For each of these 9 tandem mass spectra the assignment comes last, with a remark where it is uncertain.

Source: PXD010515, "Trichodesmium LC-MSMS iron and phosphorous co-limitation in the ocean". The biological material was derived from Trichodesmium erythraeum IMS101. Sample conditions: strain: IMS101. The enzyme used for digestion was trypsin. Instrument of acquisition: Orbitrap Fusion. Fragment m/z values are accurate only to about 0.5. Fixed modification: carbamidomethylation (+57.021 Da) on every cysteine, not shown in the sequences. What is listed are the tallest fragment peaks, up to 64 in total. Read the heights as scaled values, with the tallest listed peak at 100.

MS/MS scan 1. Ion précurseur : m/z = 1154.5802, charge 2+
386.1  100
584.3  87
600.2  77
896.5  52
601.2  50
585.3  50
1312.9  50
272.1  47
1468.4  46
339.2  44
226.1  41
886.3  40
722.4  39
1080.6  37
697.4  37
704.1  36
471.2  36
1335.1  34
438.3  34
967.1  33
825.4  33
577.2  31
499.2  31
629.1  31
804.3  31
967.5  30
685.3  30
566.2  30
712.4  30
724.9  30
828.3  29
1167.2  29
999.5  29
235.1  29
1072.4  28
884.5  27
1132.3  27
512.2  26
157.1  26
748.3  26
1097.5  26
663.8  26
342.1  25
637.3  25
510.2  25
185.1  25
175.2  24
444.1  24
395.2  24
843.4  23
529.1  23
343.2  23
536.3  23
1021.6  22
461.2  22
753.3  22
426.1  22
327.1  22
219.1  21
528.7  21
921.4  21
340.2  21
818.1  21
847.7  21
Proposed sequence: [Gln->pyro-Glu]-QCNLTSCSM[Oxidation]FLAALKPQLVK - almost certain
Calculated mass: 2307.1425 Da; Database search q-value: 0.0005; Observed mass: 2307.146 Da; Order taken from the database: Q1-C2, S6-F10, P16-K20
Assignments:
| m/z | ion |
|---|---|
| 272.1 | b2 |
| 342.1 | y3-NH3 |
| 386.1 | b3 |
| 499.2 | b4 |
| 566.2 | y5-H2O |
| 584.3 | y5 |
| 600.2 | b5 |
| 712.4 | y6 |
| 825.4 | y7 |
| 896.5 | y8 |
| 967.5 | y9 |
| 1080.6 | y10 |

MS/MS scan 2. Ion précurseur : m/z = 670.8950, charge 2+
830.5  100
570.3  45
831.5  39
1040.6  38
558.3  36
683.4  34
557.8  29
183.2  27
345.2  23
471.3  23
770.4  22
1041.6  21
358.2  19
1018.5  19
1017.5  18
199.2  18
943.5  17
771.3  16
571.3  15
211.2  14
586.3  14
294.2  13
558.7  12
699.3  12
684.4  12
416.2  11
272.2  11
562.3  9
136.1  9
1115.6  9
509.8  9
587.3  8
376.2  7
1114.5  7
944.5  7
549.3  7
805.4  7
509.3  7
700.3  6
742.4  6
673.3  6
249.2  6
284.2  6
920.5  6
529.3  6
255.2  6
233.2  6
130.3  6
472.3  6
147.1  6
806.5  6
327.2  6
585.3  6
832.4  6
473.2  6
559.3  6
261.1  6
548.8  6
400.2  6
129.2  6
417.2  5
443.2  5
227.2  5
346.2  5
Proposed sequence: LLPPDYLLAPTK - almost certain
Calculated mass: 1339.7751 Da; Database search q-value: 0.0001; Observed mass: 1339.775 Da; Order taken from the database: P10-T11
Assignments:
| m/z | ion |
|---|---|
| 129.2 | y1-H2O |
| 136.1 | immonium Y |
| 147.1 | y1 |
| 199.2 | a2 |
| 227.2 | b2 |
| 327.2 | y3-H2O |
| 345.2 | y3 |
| 416.2 | y4 |
| 509.8 | y9^2 |
| 529.3 | y5 |
| 558.3 | y10^2 |
| 699.3 | b6 |
| 700.3 | b6 13C |
| 805.4 | y7 |
| 920.5 | y8 |
| 1017.5 | y9 |
| 1114.5 | y10 |

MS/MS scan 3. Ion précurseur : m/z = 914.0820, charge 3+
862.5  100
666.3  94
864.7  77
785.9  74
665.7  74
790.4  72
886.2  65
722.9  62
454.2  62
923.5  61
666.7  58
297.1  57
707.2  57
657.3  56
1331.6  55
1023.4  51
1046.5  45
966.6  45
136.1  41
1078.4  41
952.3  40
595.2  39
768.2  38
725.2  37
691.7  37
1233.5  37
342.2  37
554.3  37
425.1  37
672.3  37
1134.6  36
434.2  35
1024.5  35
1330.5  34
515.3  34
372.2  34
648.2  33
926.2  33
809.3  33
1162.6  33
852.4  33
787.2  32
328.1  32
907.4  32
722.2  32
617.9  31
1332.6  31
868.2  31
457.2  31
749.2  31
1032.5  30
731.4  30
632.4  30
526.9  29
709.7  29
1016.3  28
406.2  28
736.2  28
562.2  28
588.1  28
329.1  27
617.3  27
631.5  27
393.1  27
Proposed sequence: GYGGVDCVEAGGPPAGAGCGGYVVGETVK - about even
Observed mass: 2739.224 Da
Assignments:
| m/z | ion |
|---|---|
| 136.1 | immonium Y |
| 406.2 | a5 |
| 434.2 | b5 |
| 562.2 | b12^2 |
| 632.4 | y6 |
| 722.9 | b16^2 |
| 731.4 | y7 |
| 787.2 | b18^2 |
| 1016.3 | y22^2 |

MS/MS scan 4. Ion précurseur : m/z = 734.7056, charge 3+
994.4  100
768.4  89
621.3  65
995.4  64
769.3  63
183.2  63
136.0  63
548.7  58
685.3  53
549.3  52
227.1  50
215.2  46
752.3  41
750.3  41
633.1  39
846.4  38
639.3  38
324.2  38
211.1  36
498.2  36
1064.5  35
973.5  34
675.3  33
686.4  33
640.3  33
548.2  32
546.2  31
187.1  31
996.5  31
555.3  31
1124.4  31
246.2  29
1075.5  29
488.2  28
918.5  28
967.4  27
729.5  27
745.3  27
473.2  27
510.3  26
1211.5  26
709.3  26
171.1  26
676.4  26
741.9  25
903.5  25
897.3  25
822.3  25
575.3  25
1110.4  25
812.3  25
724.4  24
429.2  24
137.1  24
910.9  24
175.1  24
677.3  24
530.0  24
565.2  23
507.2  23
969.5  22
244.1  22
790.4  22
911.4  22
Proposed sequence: EIPIIADELVDPEFGTGCVK - highly likely
Calculated mass: 2201.0926 Da; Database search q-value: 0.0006; Observed mass: 2201.095 Da; Order taken from the database: E1-D7, E8-V10, D11-P12, G15-C18, V19-K20
Assignments:
| m/z | ion |
|---|---|
| 215.2 | a2 |
| 246.2 | y2 |
| 555.3 | y10^2 |
| 621.3 | y6 |
| 724.4 | a7 |
| 752.3 | b7 |
| 768.4 | y7 |
| 897.3 | y8 |
| 994.4 | y9 or b9 |
| 1075.5 | b10-H2O |

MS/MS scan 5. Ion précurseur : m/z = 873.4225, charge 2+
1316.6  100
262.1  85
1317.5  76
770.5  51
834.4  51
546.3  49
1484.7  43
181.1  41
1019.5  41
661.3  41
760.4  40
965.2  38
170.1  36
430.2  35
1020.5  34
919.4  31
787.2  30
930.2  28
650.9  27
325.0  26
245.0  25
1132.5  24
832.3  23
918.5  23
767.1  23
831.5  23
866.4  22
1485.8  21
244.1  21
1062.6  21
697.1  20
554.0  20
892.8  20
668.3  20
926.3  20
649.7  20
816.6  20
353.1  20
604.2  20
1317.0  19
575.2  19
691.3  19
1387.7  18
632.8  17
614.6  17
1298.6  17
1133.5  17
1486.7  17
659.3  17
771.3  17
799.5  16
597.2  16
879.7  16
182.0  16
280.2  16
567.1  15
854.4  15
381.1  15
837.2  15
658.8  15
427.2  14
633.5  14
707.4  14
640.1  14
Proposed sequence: NM[Oxidation]PAPSLTSAVDTNSPK - almost certain
Calculated mass: 1744.8302 Da; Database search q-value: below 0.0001; Observed mass: 1744.830 Da; Order taken from the database: P5-S6, T13-S15, P16-K17
Assignments:
| m/z | ion |
|---|---|
| 244.1 | y2 |
| 245.0 | b2-NH3 |
| 262.1 | b2 |
| 427.2 | y4-H2O |
| 430.2 | b4 |
| 546.3 | y5 |
| 597.2 | b6-NH3 |
| 659.3 | y13^2 |
| 661.3 | y6 |
| 760.4 | y7 |
| 816.6 | y16^2 |
| 831.5 | y8 |
| 918.5 | y9 |
| 1019.5 | y10 |
| 1132.5 | y11 |
| 1133.5 | y11 13C |
| 1298.6 | y13-H2O |
| 1316.6 | y13 |
| 1387.7 | y14 |
| 1484.7 | y15 |
| 1485.8 | y15 13C |

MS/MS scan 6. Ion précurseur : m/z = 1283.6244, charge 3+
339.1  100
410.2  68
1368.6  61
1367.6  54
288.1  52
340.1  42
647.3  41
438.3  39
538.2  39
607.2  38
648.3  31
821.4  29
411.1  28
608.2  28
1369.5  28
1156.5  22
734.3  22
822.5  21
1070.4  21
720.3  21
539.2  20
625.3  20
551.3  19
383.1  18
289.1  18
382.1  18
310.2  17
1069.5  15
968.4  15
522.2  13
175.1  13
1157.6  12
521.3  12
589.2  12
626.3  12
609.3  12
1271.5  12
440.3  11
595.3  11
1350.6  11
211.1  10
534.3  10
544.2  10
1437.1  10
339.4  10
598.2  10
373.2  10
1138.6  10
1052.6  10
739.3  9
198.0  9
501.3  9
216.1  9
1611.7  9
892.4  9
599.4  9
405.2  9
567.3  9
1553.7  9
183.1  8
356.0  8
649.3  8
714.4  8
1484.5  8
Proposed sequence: [Gln->pyro-Glu]-QLNAQSLGDIPLVQLYGNTTEGADPNSTFSSPFDIR - highly likely
Calculated mass: 3847.8541 Da; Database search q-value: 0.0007; Observed mass: 3847.851 Da; Order taken from the database: Q1-N3, L7-L15, Y16-G22, A23-D24, P25-N26, P32-D34
Assignments:
| m/z | ion |
|---|---|
| 175.1 | y1 |
| 288.1 | y2 |
| 339.1 | b3 |
| 410.2 | b4 |
| 521.3 | b5-NH3 |
| 538.2 | b5 |
| 607.2 | b6-H2O |
| 625.3 | b6 |
| 647.3 | y5 |
| 720.3 | b7-H2O |
| 734.3 | y6 |
| 821.4 | y7 |
| 892.4 | b9-H2O |
| 968.4 | y8 |
| 1069.5 | y9 |
| 1138.6 | y21^2 |
| 1156.5 | y10 |
| 1157.6 | y10 13C |
| 1350.6 | y12-NH3 |
| 1367.6 | y12 |
| 1553.7 | y14 |

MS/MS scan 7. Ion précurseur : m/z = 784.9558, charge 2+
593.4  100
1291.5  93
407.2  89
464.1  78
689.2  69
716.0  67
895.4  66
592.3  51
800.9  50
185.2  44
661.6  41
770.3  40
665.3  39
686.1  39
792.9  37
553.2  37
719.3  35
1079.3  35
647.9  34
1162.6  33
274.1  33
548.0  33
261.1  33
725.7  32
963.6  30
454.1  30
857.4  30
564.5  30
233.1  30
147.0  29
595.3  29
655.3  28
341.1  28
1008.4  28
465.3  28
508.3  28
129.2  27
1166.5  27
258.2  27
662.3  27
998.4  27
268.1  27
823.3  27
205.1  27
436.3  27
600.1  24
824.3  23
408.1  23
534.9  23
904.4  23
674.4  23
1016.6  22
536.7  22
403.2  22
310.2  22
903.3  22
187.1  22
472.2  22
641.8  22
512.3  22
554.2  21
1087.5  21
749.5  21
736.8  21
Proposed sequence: TLGAEVKPVPAVPYK - highly likely
Calculated mass: 1567.8974 Da; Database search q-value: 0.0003; Observed mass: 1567.897 Da; Order taken from the database: T1-E5, K7-V9, P10-V12
Assignments:
| m/z | ion |
|---|---|
| 129.2 | y1-H2O |
| 147.0 | y1 |
| 187.1 | a2 |
| 310.2 | y2 |
| 407.2 | y3 |
| 408.1 | y3 13C |
| 454.1 | b5-H2O |
| 472.2 | b5 |
| 553.2 | b6-H2O |
| 674.4 | y6 |
| 895.4 | b9 |
| 998.4 | y9 |
| 1162.6 | b12 |

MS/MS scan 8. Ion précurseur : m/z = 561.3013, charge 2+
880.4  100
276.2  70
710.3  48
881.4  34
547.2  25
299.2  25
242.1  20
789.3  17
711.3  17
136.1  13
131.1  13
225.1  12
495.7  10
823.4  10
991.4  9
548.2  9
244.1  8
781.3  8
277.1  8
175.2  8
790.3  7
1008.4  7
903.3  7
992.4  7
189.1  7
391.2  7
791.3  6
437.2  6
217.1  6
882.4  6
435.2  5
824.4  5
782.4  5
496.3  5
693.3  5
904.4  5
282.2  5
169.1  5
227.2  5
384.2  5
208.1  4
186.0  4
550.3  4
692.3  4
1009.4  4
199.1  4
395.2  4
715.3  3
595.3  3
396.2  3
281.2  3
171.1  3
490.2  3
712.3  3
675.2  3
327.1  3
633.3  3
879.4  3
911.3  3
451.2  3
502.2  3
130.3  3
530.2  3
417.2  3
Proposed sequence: IQGIYGVDTR - almost certain
Calculated mass: 1120.5877 Da; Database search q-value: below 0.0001; Observed mass: 1120.588 Da; Order taken from the database: none
Assignments:
| m/z | ion |
|---|---|
| 136.1 | immonium Y |
| 175.2 | y1 |
| 225.1 | b2-NH3 |
| 242.1 | b2 |
| 276.2 | y2 |
| 281.2 | b3-H2O |
| 282.2 | b3-NH3 |
| 299.2 | b3 |
| 384.2 | a4 |
| 391.2 | y3 |
| 395.2 | b4-NH3 |
| 490.2 | y4 |
| 495.7 | y9-H2O^2 |
| 530.2 | y5-NH3 |
| 547.2 | y5 |
| 548.2 | y5 13C |
| 692.3 | y6-H2O |
| 693.3 | y6-NH3 |
| 710.3 | y6 |
| 711.3 | y6 13C |
| 823.4 | y7 |
| 824.4 | y7 13C |
| 880.4 | y8 |
| 881.4 | y8 13C |
| 991.4 | y9-NH3 |
| 992.4 | y9-NH3 13C |
| 1008.4 | y9 |
| 1009.4 | y9 13C |

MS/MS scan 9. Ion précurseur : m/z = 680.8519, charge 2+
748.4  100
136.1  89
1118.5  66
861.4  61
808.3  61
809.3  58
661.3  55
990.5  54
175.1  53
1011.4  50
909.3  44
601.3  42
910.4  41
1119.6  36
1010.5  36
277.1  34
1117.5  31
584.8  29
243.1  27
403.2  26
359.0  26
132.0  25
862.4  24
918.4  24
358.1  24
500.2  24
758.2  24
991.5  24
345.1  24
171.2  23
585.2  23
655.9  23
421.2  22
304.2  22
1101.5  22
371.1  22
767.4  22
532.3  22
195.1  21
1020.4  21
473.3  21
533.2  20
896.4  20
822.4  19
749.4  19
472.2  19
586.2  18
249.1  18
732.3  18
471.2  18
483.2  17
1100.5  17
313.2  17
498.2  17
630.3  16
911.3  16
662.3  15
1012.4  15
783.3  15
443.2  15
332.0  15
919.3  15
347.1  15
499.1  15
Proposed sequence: NQQEIFQQGLR - almost certain
Calculated mass: 1359.6895 Da; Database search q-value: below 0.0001; Observed mass: 1359.689 Da; Order taken from the database: N1-Q2, G9-L10
Assignments:
| m/z | ion |
|---|---|
| 175.1 | y1 |
| 243.1 | b2 |
| 345.1 | y3 |
| 371.1 | b3 |
| 472.2 | a4 |
| 473.3 | y4 |
| 483.2 | b4-NH3 |
| 500.2 | b4 |
| 585.2 | a5 |
| 601.3 | y5 |
| 748.4 | y6 |
| 749.4 | y6 13C |
| 861.4 | y7 |
| 862.4 | y7 13C |
| 990.5 | y8 |
| 991.5 | y8 13C |
| 1100.5 | y9-H2O |
| 1101.5 | y9-NH3 |
| 1118.5 | y9 |
| 1119.6 | y9 13C |